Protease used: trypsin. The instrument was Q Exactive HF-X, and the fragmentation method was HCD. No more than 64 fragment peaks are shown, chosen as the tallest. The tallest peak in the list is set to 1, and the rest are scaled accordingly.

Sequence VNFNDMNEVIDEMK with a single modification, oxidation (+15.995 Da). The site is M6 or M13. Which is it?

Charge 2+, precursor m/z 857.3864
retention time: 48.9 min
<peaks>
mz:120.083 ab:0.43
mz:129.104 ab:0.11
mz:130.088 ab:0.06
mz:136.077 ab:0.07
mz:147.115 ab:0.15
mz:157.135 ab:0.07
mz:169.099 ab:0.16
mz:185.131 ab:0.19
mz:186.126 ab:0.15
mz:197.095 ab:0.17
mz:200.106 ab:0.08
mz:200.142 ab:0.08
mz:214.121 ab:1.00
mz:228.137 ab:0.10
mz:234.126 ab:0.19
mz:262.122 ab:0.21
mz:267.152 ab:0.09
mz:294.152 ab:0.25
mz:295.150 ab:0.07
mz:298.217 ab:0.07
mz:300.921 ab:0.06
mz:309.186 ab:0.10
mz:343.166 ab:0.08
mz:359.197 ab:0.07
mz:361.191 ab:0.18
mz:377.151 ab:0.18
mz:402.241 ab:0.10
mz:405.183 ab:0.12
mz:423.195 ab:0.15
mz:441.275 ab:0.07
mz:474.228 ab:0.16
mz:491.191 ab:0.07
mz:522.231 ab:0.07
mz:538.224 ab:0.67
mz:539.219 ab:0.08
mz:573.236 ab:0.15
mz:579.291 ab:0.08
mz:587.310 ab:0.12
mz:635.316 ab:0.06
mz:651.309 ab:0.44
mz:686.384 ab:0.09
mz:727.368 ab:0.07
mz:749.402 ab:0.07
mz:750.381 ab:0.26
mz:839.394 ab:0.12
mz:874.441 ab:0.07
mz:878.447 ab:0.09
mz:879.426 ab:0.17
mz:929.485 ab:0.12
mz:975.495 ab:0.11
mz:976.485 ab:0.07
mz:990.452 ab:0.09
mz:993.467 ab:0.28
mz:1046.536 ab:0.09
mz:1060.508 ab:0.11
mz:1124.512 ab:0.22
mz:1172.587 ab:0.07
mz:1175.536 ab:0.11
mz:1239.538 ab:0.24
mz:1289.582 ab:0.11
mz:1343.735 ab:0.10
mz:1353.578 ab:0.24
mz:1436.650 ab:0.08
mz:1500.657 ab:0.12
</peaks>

Assigned site M13: VNFNDMNEVIDEM[Oxidation]K. A modification at M13 accounts for y4 at 538.224, y5 at 651.309 and y8 at 993.467, whereas one at M6 does not.

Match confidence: 99%
Peaks accounted for: 120.083 = imm(F); 129.104 = y1-H2O; 130.088 = y1-NH3; 147.115 = y1; 186.126 = a2; 197.095 = b2-NH3; 214.121 = b2; 234.126 = int NF-CO; 262.122 = int NF; 294.152 = y2; 343.166 = int NEV; 359.197 = y3-CH4SO; 361.191 = b3; 377.151 = int FND; 405.183 = y3-H2O; 423.195 = y3; 474.228 = y4-CH4SO; 491.191 = int NFND; 538.224 = y4; 573.236 = b5-NH3; 587.310 = y5-CH4SO; 651.309 = y5; 686.384 = y6-CH4SO; 750.381 = y6; 879.426 = y7; 993.467 = y8; 1060.508 = y9-CH4SO; 1124.512 = y9; 1175.536 = y10-CH4SO; 1239.538 = y10; 1289.582 = y11-CH4SO; 1353.578 = y11; 1436.650 = y12-CH4SO; 1500.657 = y12